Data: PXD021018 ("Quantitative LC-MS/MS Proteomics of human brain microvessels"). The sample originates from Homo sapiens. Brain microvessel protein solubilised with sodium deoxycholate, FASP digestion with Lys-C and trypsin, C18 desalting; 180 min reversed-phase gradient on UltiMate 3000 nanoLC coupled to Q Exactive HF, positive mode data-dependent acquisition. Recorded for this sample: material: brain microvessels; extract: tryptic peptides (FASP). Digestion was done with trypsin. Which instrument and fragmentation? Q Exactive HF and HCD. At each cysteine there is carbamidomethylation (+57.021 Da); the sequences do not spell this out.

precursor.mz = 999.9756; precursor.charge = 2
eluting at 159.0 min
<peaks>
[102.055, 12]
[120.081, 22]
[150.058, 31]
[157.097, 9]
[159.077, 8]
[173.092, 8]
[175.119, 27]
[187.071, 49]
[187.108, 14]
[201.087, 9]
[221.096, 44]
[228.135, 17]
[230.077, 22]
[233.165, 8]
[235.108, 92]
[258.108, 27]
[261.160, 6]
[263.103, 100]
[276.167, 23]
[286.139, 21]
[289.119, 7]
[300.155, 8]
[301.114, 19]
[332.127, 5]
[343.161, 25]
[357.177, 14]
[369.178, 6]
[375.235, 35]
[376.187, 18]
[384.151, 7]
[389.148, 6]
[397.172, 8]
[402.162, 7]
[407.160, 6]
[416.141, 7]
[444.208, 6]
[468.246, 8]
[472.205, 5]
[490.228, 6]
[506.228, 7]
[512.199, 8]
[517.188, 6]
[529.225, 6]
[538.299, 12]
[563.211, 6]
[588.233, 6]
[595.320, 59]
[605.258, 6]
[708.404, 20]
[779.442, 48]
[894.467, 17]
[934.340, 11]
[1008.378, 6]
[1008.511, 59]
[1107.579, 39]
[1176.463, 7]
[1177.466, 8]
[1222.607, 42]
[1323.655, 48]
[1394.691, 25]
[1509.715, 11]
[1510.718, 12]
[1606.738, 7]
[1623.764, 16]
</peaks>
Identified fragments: 175.119 (y1 +R) | 276.167 (y2 +T) | 375.235 (y3 +V) | 538.299 (y4 +Y) | 595.320 (y5 +G) | 708.404 (y6 +L) | 779.442 (y7 +A) | 894.467 (y8 +D) | 1008.511 (y9 +N) | 1107.579 (y10 +V) | 1222.607 (y11 +D) | 1323.655 (y12 +T) | 1394.691 (y13 +A) | 1509.715 (y14 +D) | 1623.764 (y15 +N) | 263.103 (b2 +DF) | 376.187 (b3 +I) | 490.228 (b4 +N) | 605.258 (b5 +D) | 1606.738 (y15-NH3) | 588.233 (b5-NH3) | 235.108 (a2) | 159.077 (int(DA-CO)) | 173.092 (int(AT)) | 187.071 (int(DA)) | 228.135 (int(IN)) | 230.077 (int(ND)) | 233.165 (int(FI-CO)) | 261.160 (int(FI)) | 300.155 (int(DAL)) | 301.114 (int(NDA)) | 343.161 (int(IND)) | 357.177 (int(DALG)) | 402.162 (int(NDAT)) | 120.081 (imm F) | 1510.718 (y14 M+1)
Candidate: DFINDATDVNDALGYVTR
Reliability: almost certain, 99%
Formula: C86H131N23O32
Calculated monoisotopic mass: 1997.9330 Da
Backbone bonds with an ion: 16 of 17
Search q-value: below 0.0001
Precursor neutral mass: 1997.937 Da
Cleavage: one end was not made by the enzyme